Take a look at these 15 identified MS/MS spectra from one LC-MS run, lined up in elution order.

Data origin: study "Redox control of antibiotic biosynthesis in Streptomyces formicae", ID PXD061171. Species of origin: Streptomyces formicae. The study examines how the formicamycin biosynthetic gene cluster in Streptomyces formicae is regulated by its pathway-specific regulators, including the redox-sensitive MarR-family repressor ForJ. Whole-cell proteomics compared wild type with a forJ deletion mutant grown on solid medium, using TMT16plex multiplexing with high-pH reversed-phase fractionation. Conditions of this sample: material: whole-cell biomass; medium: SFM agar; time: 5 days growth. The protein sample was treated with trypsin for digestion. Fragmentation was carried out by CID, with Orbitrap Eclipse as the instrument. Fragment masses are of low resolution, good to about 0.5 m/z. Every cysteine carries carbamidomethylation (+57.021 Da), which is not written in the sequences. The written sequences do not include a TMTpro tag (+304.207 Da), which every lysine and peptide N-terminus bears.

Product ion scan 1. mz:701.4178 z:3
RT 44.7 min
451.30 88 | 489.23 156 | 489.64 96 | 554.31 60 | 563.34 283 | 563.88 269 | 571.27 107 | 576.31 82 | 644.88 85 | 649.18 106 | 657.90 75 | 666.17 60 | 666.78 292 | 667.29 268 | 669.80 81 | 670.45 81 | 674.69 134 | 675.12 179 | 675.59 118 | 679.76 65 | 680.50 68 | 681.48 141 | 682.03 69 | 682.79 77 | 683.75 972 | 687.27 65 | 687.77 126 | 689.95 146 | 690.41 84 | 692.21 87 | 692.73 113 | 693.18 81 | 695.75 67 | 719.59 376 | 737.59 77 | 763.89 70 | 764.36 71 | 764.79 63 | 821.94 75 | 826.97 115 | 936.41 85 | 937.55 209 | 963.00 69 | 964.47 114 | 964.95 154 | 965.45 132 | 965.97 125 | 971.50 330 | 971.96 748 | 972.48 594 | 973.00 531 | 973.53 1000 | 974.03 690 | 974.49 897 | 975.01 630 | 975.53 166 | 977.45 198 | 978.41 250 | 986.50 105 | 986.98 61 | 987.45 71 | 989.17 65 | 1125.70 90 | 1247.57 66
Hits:
1. RDASQDEIKK 90%
Mods: only the fixed ones | Calculated monoisotopic mass: 2101.2313 Da
Fragment matches: 451.30 y1; 489.23 b6^2; 563.34 y4^2; 576.31 b2; 695.75 prec-H2O^3; 719.59 y7-H2O^2; 763.89 y8^2; 977.45 b6; 1125.70 y4

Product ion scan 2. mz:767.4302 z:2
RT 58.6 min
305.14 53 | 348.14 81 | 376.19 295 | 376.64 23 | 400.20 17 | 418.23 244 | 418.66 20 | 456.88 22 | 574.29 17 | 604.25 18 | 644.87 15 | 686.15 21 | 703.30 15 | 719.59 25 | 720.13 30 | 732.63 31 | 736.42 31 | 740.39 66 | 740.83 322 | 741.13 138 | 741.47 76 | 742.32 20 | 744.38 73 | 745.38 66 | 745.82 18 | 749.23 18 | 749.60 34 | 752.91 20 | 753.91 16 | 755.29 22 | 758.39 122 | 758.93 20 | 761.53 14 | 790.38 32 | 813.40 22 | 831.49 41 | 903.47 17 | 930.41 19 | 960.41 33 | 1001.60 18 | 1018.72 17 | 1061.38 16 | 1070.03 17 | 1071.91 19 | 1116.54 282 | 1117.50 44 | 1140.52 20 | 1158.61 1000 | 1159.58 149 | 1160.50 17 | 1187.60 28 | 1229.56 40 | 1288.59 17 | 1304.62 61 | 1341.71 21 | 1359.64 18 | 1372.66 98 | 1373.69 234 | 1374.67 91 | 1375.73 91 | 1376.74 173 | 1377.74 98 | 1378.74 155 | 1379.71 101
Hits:
1. APTGLSVADATAR 99%
Mods: only the fixed ones | Calculated monoisotopic mass: 1532.8483 Da
Fragment matches: 348.14 a1; 376.19 b1; 418.23 y4; 574.29 b3; 744.38 b5; 758.39 prec-H2O^2; 790.38 y8; 813.40 b6-H2O; 831.49 b6; 960.41 y10; 1001.60 b8; 1116.54 b9; 1117.50 b9 iso1; 1140.52 y12-H2O; 1158.61 y12; 1159.58 y12 iso1; 1187.60 b10; 1341.71 b12-H2O

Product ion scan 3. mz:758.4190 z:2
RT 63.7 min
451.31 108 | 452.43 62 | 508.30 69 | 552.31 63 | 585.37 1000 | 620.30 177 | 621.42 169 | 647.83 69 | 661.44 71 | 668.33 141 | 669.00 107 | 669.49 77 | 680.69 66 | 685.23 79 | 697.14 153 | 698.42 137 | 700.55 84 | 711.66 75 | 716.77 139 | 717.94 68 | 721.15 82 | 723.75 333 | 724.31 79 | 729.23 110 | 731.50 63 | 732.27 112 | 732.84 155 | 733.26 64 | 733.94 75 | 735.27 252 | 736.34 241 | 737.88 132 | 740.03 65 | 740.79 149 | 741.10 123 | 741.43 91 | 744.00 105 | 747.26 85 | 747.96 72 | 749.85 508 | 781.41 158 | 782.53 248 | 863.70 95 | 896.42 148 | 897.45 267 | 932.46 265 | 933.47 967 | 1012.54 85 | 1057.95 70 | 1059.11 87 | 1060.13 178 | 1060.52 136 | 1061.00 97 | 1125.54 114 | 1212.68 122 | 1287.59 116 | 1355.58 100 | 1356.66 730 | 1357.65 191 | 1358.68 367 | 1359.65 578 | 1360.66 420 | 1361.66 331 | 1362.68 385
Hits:
1. SLDDLCGK 90%
Mods: only the fixed ones | Calculated monoisotopic mass: 1514.8260 Da
Fragment matches: 451.31 y1; 508.30 y2; 620.30 b3; 668.33 y3; 735.27 b4; 749.85 prec-H2O^2; 781.41 y4; 896.42 y5

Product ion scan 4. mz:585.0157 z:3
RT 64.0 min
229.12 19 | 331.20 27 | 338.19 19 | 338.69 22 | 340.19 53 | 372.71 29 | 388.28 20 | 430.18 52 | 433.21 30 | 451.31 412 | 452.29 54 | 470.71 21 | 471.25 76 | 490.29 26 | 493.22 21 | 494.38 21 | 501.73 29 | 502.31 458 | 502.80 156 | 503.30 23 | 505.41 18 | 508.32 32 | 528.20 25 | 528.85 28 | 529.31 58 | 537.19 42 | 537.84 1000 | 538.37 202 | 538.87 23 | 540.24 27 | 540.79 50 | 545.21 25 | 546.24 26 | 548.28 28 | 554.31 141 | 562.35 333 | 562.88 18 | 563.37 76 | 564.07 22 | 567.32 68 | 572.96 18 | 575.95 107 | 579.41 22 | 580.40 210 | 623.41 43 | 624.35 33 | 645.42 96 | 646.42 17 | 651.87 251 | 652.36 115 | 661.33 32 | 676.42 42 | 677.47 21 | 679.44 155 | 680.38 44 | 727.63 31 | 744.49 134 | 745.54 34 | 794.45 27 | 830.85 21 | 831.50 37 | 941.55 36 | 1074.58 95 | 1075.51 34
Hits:
1. QLVVSDGAVEK 99%
Mods: only the fixed ones | Calculated monoisotopic mass: 1752.0278 Da
Fragment matches: 340.19 y3^2; 451.31 y1; 452.29 y1 iso1; 502.31 b7^2; 537.84 b8^2; 562.35 y2-H2O; 580.40 y2; 645.42 b3; 646.42 b3 iso1; 651.87 b10^2 or y10-H2O^2; 679.44 y3; 680.38 y3 iso1; 744.49 b4; 745.54 b4 iso1; 831.50 b5; 1074.58 b8; 1075.51 b8 iso1

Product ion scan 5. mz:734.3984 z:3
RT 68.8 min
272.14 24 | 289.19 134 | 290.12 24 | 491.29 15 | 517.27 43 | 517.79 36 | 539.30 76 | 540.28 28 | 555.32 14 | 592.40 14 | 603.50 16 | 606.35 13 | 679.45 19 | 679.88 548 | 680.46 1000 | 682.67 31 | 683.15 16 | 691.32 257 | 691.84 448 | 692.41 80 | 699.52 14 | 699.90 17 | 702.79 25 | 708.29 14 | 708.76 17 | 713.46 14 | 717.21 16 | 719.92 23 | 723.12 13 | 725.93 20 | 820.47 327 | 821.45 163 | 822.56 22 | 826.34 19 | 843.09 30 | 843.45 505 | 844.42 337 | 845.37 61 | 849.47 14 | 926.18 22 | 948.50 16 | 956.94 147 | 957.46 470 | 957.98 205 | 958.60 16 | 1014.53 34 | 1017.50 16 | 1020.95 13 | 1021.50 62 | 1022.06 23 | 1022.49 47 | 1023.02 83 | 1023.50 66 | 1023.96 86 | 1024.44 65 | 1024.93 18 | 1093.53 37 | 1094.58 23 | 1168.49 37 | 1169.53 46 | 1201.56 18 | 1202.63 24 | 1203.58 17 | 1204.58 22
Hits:
1. SVTLDGRPLDPAGLTDNR 99%
Mods: only the fixed ones | Calculated monoisotopic mass: 2200.1772 Da
Fragment matches: 272.14 y2-NH3; 289.19 y2; 517.27 b7^2; 679.88 b10^2; 691.84 y13^2; 820.47 b5; 821.45 b5 iso1; 843.45 y8; 844.42 y8 iso1; 957.46 b16^2; 1014.53 b17^2; 1168.49 y11

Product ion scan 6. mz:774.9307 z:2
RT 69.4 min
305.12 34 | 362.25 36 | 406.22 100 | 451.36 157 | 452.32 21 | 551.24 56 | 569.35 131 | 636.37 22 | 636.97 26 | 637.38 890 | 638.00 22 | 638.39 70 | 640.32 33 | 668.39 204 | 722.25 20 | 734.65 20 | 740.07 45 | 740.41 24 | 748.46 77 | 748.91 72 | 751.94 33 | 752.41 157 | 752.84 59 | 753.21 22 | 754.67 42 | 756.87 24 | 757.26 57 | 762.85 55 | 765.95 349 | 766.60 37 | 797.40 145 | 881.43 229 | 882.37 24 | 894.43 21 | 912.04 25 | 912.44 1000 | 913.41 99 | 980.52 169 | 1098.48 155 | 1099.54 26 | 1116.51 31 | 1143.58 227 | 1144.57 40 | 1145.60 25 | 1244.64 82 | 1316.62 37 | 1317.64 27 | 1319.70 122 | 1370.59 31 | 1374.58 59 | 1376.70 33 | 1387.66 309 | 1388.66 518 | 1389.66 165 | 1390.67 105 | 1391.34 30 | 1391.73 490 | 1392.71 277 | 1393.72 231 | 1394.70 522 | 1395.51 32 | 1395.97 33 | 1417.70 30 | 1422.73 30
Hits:
1. TYVEDWK 99%
Mods: only the fixed ones | Calculated monoisotopic mass: 1547.8481 Da
Fragment matches: 406.22 b1; 451.36 y1; 452.32 y1 iso1; 551.24 b2-H2O; 569.35 b2; 637.38 y2; 640.32 a3; 668.39 b3; 752.41 y3; 765.95 prec-H2O^2; 797.40 b4; 881.43 y4; 882.37 y4 iso1; 894.43 b5-H2O; 912.44 b5; 913.41 b5 iso1; 980.52 y5; 1098.48 b6; 1099.54 b6 iso1; 1143.58 y6; 1144.57 y6 iso1

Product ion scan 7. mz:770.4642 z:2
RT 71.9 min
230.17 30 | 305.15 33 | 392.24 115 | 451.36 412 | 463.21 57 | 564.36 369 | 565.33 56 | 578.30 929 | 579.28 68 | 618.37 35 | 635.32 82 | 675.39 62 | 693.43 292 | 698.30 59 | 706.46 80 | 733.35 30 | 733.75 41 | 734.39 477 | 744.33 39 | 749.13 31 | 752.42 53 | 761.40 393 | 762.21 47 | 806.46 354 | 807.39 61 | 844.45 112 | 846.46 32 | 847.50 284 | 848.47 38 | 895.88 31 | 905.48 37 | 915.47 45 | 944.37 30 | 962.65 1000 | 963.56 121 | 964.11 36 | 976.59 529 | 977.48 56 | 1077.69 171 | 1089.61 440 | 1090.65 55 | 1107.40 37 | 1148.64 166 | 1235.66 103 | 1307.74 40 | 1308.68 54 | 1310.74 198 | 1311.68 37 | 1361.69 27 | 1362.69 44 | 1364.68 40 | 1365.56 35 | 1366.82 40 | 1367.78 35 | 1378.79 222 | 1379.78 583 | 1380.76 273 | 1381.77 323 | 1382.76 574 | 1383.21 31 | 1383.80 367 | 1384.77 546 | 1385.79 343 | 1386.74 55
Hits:
1. SADGVLELK 99%
Mods: only the fixed ones | Calculated monoisotopic mass: 1538.9165 Da
Fragment matches: 392.24 b1; 451.36 y1; 463.21 b2; 564.36 y2; 565.33 y2 iso1; 578.30 b3; 579.28 b3 iso1; 635.32 b4; 675.39 y3-H2O; 693.43 y3; 706.46 a5; 734.39 b5; 761.40 prec-H2O^2; 806.46 y4; 807.39 y4 iso1; 847.50 b6; 848.47 b6 iso1; 905.48 y5; 962.65 y6; 963.56 y6 iso1; 976.59 b7; 977.48 b7 iso1; 1077.69 y7; 1089.61 b8; 1090.65 b8 iso1; 1148.64 y8

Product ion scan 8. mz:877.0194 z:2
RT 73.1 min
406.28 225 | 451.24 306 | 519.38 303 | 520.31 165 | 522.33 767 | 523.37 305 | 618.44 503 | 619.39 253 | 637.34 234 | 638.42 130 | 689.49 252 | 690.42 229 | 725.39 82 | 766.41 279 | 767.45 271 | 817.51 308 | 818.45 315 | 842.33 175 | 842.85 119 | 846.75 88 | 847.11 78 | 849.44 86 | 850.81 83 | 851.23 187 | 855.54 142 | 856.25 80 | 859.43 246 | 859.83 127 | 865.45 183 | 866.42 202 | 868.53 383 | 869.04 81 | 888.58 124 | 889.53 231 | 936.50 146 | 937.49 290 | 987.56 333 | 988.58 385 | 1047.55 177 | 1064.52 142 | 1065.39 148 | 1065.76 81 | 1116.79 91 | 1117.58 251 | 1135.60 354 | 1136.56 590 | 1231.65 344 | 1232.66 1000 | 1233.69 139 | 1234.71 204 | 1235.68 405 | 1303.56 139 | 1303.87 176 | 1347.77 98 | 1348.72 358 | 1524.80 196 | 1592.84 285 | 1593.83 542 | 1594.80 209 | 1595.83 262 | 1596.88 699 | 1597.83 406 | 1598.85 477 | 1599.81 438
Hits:
1. TIVAQAVEDAK 99%
Mods: only the fixed ones | Calculated monoisotopic mass: 1752.0278 Da
Fragment matches: 406.28 b1; 451.24 y1; 519.38 b2; 522.33 y2; 523.37 y2 iso1; 618.44 b3; 637.34 y3; 638.42 y3 iso1; 689.49 b4; 766.41 y4; 817.51 b5; 865.45 y5; 888.58 b6; 936.50 y6; 987.56 b7; 1047.55 y7-NH3; 1064.52 y7; 1117.58 y8-H2O; 1135.60 y8; 1231.65 b9; 1234.71 y9; 1347.77 y10

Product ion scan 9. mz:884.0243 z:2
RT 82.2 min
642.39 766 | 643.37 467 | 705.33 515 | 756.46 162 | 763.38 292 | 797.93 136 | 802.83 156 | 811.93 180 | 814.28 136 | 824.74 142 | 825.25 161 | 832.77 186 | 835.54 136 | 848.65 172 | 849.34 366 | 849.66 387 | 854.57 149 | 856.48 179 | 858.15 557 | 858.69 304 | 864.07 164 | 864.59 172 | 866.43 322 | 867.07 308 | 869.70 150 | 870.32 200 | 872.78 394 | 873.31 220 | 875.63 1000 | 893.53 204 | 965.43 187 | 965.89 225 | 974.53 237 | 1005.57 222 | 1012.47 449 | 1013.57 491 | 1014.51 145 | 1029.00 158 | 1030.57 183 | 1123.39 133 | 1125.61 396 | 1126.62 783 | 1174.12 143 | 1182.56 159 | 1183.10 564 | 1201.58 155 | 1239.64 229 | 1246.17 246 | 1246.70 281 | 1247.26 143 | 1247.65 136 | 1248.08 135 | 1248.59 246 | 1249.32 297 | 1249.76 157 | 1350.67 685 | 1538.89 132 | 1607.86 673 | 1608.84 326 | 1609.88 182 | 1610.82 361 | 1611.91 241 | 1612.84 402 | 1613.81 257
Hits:
1. LTNELHIPVLASR 90%
Mods: only the fixed ones | Calculated monoisotopic mass: 1766.0375 Da
Fragment matches: 642.39 y6; 1005.57 y9; 1012.47 b6; 1125.61 b7; 1248.59 y11

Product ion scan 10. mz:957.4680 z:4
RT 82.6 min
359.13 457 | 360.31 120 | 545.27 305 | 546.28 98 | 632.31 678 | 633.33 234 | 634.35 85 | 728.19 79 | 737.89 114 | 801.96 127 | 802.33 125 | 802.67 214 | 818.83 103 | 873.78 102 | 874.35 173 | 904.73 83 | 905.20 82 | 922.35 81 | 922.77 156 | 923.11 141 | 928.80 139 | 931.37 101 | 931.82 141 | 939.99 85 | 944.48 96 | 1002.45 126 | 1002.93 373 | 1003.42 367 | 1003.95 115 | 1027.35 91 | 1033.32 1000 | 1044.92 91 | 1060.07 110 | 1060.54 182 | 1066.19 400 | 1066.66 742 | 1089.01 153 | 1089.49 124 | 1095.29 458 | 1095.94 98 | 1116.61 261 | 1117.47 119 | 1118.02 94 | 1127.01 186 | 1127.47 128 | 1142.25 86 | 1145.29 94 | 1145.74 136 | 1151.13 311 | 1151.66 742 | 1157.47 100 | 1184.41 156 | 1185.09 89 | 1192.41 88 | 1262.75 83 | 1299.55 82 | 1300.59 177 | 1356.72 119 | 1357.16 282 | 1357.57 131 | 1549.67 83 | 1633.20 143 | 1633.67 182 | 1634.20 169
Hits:
1. SAHTVWEGSLTEGSGTVTFDSSGIGEQAVSWPSR 90%
Mods: only the fixed ones | Calculated monoisotopic mass: 3825.8407 Da
Fragment matches: 359.13 y3; 360.31 y3 iso1; 545.27 y4; 546.28 y4 iso1; 632.31 y5; 633.33 y5 iso1; 728.19 b11-H2O^2; 801.96 b12^2; 802.33 y7; 1002.93 b17^2; 1116.61 y10; 1117.47 y10 iso1; 1127.01 b19^2; 1184.41 b20^2; 1299.55 b23^2

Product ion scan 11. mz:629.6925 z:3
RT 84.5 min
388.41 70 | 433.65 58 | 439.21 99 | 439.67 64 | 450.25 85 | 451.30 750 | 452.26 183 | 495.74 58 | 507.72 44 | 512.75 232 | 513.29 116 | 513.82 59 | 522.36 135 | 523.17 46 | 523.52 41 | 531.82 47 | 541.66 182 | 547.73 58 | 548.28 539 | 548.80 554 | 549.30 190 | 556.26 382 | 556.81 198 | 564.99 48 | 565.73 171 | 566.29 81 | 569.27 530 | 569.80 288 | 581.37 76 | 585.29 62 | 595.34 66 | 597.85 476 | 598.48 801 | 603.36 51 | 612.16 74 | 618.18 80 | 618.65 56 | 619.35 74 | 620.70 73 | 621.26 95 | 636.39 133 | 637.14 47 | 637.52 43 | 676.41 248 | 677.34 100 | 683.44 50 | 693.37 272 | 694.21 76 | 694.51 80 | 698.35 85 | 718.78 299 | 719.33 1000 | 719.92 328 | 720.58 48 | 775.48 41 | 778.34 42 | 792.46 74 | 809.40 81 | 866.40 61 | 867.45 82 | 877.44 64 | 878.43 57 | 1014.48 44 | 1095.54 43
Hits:
1. GMDAVVFAVGNAK 90%
Mods: only the fixed ones | Calculated monoisotopic mass: 1886.0581 Da
Fragment matches: 439.21 b6^2; 451.30 y1; 452.26 y1 iso1; 512.75 b7^2; 522.36 y2; 523.17 y2 iso1; 548.28 b8^2; 597.85 b9^2; 636.39 y3; 676.41 y4-NH3; 677.34 y4-NH3 iso1; 683.44 b11^2; 693.37 y4; 694.21 y4 iso1; 698.35 y11^2; 719.33 b12^2; 775.48 y5-NH3; 778.34 b5; 792.46 y5; 877.44 b6; 1095.54 b8

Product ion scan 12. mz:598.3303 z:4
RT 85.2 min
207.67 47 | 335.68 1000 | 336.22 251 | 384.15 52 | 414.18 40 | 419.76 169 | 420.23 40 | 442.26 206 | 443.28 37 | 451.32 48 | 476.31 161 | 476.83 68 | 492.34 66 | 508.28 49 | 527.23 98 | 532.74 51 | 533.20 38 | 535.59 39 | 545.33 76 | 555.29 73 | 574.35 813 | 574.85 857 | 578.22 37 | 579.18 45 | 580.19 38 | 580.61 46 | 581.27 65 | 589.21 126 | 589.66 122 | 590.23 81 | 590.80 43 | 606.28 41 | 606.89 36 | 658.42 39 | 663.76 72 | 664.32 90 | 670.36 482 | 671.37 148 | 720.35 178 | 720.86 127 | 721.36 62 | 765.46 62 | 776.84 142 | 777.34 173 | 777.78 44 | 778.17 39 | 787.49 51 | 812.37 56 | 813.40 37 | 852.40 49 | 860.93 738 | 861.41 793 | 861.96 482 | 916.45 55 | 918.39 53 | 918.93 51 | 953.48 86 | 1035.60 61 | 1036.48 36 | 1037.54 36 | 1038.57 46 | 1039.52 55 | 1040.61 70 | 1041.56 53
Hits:
1. HLDPALLDSAHEELSLLGR 99%
Mods: only the fixed ones | Calculated monoisotopic mass: 2389.2926 Da
Fragment matches: 335.68 b3^2; 414.18 a1; 419.76 b5^2; 442.26 b1; 443.28 b1 iso1; 476.31 b6^2; 545.33 y5; 555.29 b2; 574.35 y16^3; 606.28 y11^2; 658.42 y6; 664.32 y12^2; 670.36 b3; 671.37 b3 iso1; 720.35 y13^2; 777.34 y14^2; 787.49 y7; 861.41 y16^2; 916.45 y8

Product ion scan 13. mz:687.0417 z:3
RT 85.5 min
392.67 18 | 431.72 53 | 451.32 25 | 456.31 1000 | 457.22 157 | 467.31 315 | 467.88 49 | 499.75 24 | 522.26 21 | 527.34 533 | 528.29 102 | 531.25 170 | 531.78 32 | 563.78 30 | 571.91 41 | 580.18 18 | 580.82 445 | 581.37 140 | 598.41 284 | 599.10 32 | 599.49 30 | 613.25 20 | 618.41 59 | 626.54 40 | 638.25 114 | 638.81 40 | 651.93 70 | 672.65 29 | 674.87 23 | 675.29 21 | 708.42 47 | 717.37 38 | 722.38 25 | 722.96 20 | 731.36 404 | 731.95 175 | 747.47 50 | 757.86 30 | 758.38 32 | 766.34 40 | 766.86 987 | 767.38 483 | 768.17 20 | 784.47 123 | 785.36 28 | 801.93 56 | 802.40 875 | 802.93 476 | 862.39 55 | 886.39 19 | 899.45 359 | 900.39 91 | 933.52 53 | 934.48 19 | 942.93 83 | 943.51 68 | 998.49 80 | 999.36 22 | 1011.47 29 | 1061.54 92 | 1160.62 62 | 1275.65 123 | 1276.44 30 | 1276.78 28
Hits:
1. LTVEDAQVDWAAPALR 99%
Mods: only the fixed ones | Calculated monoisotopic mass: 2058.1070 Da
Fragment matches: 456.31 y4; 457.22 y4 iso1; 467.31 b6^2; 499.75 y9^2; 527.34 y5; 528.29 y5 iso1; 531.25 b7^2; 563.78 y10^2; 571.91 b8-H2O^2; 580.82 b8^2; 598.41 y6; 618.41 b3; 638.25 b9^2; 722.38 b10-H2O^2; 731.36 b10^2; 747.47 b4; 757.86 b11-H2O^2; 766.86 b11^2; 784.47 y7; 785.36 y7 iso1; 802.40 b12^2; 862.39 b5; 899.45 y8; 900.39 y8 iso1; 933.52 b6; 934.48 b6 iso1; 942.93 b15^2; 998.49 y9; 999.36 y9 iso1; 1061.54 b7; 1160.62 b8; 1275.65 b9

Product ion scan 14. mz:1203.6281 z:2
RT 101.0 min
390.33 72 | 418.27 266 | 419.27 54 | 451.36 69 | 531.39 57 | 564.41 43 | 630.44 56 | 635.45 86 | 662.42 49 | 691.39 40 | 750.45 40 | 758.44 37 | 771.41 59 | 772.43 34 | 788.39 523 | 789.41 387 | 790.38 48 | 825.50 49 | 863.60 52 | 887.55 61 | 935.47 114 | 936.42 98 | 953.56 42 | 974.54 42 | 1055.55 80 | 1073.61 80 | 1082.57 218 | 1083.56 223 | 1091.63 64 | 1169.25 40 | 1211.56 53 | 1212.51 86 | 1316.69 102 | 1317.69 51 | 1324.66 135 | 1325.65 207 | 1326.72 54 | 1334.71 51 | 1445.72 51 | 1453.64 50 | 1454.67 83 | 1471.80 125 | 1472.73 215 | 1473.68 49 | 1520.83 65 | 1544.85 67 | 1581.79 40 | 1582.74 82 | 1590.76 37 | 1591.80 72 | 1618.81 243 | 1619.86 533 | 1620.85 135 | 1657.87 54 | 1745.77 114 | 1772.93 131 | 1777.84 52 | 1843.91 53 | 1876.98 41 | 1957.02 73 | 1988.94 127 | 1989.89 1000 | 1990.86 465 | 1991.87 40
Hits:
1. LPFYQEIEFFPPQQYR 99%
Mods: only the fixed ones | Calculated monoisotopic mass: 2405.2381 Da
Fragment matches: 390.33 a1; 418.27 b1; 419.27 b1 iso1; 662.42 b3; 691.39 y5; 771.41 y6-NH3; 772.43 y6-NH3 iso1; 788.39 y6; 825.50 b4; 935.47 y7 or b5-H2O; 953.56 b5; 1082.57 y8 or b6; 1211.56 y9; 1324.66 y10 or b8; 1454.67 b9-NH3; 1471.80 b9; 1581.79 y12; 1590.76 a10; 1618.81 b10; 1988.94 y15

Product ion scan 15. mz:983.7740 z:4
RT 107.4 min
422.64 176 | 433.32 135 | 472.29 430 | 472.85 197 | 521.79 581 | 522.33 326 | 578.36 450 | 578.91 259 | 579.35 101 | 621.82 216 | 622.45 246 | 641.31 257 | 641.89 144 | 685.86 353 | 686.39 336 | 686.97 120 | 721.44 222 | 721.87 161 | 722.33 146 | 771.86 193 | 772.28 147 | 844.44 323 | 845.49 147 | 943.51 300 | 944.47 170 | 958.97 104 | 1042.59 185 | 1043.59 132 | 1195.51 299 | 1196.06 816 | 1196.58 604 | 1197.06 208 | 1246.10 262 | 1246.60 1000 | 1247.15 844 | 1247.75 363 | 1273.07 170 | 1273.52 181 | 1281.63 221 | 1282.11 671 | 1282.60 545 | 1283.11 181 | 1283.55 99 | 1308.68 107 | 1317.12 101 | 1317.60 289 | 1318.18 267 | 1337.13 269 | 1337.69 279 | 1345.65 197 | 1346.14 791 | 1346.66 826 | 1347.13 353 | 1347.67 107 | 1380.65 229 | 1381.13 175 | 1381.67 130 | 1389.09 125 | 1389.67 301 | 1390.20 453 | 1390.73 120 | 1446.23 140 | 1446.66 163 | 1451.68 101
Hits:
1. QPWAGVVLSGAATPVQLVSNLHAAAVDLDDEQVTR 90%
Mods: only the fixed ones | Calculated monoisotopic mass: 3931.0764 Da
Fragment matches: 433.32 b1; 844.44 b5; 845.49 b5 iso1; 943.51 b6; 944.47 b6 iso1; 1042.59 b7; 1043.59 b7 iso1; 1196.06 y22^2; 1246.60 y23^2; 1282.11 y24^2; 1317.60 y25^2; 1346.14 y26^2; 1389.67 y27^2; 1446.23 y28^2